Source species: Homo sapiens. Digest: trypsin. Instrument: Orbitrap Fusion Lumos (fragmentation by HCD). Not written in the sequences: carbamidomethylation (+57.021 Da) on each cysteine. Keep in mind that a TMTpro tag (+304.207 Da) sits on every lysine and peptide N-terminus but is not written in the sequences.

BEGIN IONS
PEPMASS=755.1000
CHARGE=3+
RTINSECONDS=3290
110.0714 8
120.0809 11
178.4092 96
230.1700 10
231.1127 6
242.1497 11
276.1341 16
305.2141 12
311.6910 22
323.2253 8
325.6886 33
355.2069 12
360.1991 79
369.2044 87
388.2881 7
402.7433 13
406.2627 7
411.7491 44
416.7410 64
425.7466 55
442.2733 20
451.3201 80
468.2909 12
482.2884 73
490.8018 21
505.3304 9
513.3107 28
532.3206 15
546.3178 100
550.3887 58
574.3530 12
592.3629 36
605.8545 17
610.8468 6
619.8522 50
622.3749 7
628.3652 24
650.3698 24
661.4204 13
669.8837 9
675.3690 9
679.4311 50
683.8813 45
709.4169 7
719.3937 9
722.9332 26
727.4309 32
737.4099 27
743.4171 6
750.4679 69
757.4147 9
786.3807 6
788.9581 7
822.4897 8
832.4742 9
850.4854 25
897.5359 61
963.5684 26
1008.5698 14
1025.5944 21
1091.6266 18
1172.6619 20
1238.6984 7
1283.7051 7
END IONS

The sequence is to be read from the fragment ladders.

Neutral mass 2262.278 Da (precursor m/z 755.1000, 3+).

y series, C-terminal end first, starting from the mass of water plus a proton (19.018):
y1 451.3201: +432.3023 = K(+304.21)
y2 550.3887: +99.0686 = V
y3 679.4311: +129.0424 = E
y4 750.4679: +71.0368 = A
y5 897.5359: +147.0680 = F
y6 1025.5944: +128.0585 = Q
y7 1172.6619: +147.0675 = F
Remaining mass between the last y ion and MH+: 1090.62 = a gap, left open

b series | from N-terminus | start H+ (1.007):
b1 442.2733: +441.2660 = H with the terminal +304.21
b2 513.3107: +71.0374 = A
b3 650.3698: +137.0591 = H
b5 850.4854: +200.1156 = a gap, perhaps L/I + S, or T + V
b6 963.5684: +113.0830 = L/I
b7 1091.6266: +128.0582 = Q
b8 1238.6984: +147.0718 = F

Combined: HAH(200.1156 Da)LQFQFAEVK. These steps give only the mass of each gap. I and L are not distinguished.

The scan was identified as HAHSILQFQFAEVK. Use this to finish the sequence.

SI weighs 200.116, for the gap of 200.1156.
Whole peptide: calculated 2262.277 Da, measured 2262.278.

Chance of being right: 99%
What each peak is: y1 at 451.3201 | y2 at 550.3887 | y3 at 679.4311 | y4 at 750.4679 | y5 at 897.5359 | y6 at 1025.5944 | y7 at 1172.6619 | b1 at 442.2733 | b2 at 513.3107 | b3 at 650.3698 | b3++ at 325.6886 | b4++ at 369.2044 | b5 at 850.4854 | b5++ at 425.7466 | b6 at 963.5684 | b6++ at 482.2884 | b7 at 1091.6266 | b7++ at 546.3178 | b8 at 1238.6984 | b8++ at 619.8522 | b9++ at 683.8813 | b10++ at 757.4147 | y3-H2O at 661.4204 | y6-NH3 at 1008.5698 | y8-NH3 at 1283.7051 | b4-H2O at 719.3937 | b4-H2O++ at 360.1991 | b5-H2O at 832.4742 | b5-H2O++ at 416.7410 | b8-H2O++ at 610.8468 | b9-NH3++ at 675.3690 | a3 at 622.3749 | a5 at 822.4897 | LQ internal at 242.1497 | QF internal at 276.1341 | imm H at 110.0714 | imm F at 120.0809 | tag ion at 305.2141